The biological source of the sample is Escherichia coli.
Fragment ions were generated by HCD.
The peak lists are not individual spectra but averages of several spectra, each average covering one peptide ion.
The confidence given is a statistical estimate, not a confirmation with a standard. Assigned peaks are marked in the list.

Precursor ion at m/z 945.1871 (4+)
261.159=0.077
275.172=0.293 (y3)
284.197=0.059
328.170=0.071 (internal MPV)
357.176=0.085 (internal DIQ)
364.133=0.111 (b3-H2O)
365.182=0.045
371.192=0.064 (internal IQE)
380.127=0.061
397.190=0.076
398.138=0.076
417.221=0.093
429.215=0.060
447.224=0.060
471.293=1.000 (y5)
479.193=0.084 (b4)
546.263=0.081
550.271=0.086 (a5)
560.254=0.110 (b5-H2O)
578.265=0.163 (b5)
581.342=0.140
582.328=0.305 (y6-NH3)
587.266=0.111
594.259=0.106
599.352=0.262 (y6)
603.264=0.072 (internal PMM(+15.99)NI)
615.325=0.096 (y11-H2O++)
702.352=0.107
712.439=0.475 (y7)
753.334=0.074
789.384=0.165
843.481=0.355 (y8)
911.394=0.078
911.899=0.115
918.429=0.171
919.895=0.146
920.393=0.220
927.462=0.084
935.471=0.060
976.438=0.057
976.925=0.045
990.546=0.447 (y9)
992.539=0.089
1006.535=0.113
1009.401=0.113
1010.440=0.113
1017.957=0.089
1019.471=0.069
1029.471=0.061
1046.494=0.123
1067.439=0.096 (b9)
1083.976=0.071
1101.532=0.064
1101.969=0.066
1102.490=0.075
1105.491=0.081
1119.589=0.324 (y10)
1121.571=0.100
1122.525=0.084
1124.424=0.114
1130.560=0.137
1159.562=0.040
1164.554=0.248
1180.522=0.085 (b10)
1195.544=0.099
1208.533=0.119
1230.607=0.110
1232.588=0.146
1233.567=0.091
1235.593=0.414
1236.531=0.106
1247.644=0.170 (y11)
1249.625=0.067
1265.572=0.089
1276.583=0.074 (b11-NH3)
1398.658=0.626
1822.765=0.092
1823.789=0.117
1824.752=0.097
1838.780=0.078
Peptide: YSMPVPMM(+15.99)NIIN(+0.98)GGEHADN(+0.98)NVDIQEFMIQPVGAK (confidence 30%); alternatively YSMPVPM(+15.99)MNIIN(+0.98)GGEHADNN(+0.98)VDIQEFMIQPVGAK (confidence 25%); alternatively YSMPVPM(+15.99)MNIIN(+0.98)GGEHADN(+0.98)NVDIQEFMIQPVGAK (confidence 20%); alternatively YSM(+15.99)PVPMMNIIN(+0.98)GGEHADN(+0.98)NVDIQEFMIQPVGAK (confidence 5%); alternatively something else (confidence 20%)
Species: Escherichia coli